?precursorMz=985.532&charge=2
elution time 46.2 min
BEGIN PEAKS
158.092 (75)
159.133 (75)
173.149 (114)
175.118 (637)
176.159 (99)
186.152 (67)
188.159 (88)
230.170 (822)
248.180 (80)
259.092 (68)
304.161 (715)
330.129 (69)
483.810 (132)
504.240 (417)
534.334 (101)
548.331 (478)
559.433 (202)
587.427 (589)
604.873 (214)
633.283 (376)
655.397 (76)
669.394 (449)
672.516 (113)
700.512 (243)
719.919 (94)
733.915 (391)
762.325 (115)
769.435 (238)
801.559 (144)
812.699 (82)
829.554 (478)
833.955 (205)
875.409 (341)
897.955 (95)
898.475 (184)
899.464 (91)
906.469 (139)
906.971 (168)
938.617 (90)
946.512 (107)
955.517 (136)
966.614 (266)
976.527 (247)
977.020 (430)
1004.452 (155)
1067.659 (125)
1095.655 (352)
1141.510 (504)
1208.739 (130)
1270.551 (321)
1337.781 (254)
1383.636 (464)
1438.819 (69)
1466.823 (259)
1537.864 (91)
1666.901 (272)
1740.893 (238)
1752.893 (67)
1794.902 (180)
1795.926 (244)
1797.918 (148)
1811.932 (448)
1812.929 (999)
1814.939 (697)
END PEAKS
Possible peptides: {"[TMT6plex]-K[TMT6plex]IQ[Deamidated]HELEEAEER": 0.50, "[TMT6plex]-K[TMT6plex]LQ[Deamidated]HELEEAEER": 0.50}
Mass alone cannot separate the I and L versions.
Measured neutral mass: 1969.049 Da
Peak labels for the leading candidate:
* 175.118 = y1
* 304.161 = y2
* 504.240 = y4
* 633.283 = y5
* 762.325 = y6
* 875.409 = y7
* 1004.452 = y8
* 1141.510 = y9
* 1270.551 = y10
* 1383.636 = y11
* 587.427 = b1
* 700.512 = b2
* 829.554 = b3
* 966.614 = b4
* 1095.655 = b5
* 1208.739 = b6
* 604.873 = b6^2
* 1337.781 = b7
* 669.394 = b7^2
* 1466.823 = b8
* 733.915 = b8^2
* 1537.864 = b9
* 769.435 = b9^2
* 1666.901 = b10
* 833.955 = b10^2
* 898.475 = b11^2
* 158.092 = y1-17
* 559.433 = a1
* 672.516 = a2
* 801.559 = a3
* 938.617 = a4
* 1067.659 = a5
* 1438.819 = a8
* 976.527 = precursor-18^2
* 977.020 = precursor-17^2
* 259.092 = int EE
* 330.129 = int EEA
* 230.170 = tag ion

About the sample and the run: Sample: Mus musculus. The peptides result from digestion with trypsin. Tandem mass spectra were obtained on Orbitrap Fusion Lumos.